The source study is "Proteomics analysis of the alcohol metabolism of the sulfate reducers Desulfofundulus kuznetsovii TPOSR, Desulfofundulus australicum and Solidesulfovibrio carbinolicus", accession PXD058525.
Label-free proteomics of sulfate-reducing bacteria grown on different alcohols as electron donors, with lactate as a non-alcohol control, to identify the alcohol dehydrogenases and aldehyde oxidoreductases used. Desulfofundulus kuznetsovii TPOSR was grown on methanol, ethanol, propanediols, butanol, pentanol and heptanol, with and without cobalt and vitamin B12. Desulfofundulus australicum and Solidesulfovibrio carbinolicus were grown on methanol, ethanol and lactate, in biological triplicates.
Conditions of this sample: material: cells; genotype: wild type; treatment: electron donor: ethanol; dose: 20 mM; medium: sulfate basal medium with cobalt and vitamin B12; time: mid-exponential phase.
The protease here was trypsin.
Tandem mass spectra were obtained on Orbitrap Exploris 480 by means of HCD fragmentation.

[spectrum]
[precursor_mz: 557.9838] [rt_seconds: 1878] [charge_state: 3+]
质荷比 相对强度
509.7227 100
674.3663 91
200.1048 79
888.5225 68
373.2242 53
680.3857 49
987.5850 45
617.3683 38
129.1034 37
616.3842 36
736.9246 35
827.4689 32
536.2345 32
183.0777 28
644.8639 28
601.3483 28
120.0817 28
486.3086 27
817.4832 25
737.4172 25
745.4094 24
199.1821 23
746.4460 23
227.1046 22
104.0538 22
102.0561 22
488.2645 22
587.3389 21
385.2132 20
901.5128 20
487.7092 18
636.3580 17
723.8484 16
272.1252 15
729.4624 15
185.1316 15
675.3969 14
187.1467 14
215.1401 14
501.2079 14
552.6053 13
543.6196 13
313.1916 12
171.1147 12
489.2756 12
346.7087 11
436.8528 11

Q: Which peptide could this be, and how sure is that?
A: AQLADSVVAAAKASLEK
Match probability: 99%
Alternative assignments: none in contention

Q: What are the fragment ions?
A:
| m/z | ion |
|---|---|
| 102.0561 | imm. E |
| 129.1034 | y1-H2O |
| 183.0777 | b2-NH3 |
| 200.1048 | b2 |
| 313.1916 | b3 |
| 636.3580 | y13-NH3^2+ |
| 644.8639 | y13^2+ |
| 680.3857 | y14^2+ |
| 736.9246 | y15^2+ |
| 746.4460 | y7 |
| 817.4832 | y8 |
| 888.5225 | y9 |
| 987.5850 | y10 |